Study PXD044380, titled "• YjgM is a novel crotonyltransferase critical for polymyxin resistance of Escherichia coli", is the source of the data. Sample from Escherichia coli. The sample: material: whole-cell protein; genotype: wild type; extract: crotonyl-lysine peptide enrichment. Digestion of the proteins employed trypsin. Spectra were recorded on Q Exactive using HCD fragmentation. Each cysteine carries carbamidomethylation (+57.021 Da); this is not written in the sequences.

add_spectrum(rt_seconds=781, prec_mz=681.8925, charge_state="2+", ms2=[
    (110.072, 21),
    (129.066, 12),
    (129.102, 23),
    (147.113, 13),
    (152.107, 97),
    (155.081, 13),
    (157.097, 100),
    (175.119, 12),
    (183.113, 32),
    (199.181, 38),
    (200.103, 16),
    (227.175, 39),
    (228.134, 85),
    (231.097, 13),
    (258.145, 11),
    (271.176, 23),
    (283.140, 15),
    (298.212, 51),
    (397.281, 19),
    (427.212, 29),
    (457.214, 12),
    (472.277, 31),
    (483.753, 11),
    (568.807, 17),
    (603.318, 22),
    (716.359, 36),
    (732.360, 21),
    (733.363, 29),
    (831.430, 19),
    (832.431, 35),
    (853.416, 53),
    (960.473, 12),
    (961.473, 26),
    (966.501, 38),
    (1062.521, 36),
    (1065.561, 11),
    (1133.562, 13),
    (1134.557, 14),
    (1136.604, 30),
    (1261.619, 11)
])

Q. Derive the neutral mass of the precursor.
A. 1361.770 Da, where the mass equals 2 times (m/z − 1.00728).

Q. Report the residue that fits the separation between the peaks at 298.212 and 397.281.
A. Gap of 99.069 observed, consistent with residue mass 99.068 for valine (V).

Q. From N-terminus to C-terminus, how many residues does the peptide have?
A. Residue count: 11.

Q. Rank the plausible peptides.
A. IIAVIHSEK[Crotonyl]ER (confidence 99%)

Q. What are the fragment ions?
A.
y6	853.42
b3	298.21
b2	227.18
a2	199.18
y7	966.50
y5	716.36
y9	1136.60
y6++	427.21
immonium H	110.07
b4	397.28
y9++	568.81
y1	175.12
y8	1065.56
y7++	483.75

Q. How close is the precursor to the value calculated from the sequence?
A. The computed m/z is 681.8906; the error is therefore +2.7 ppm.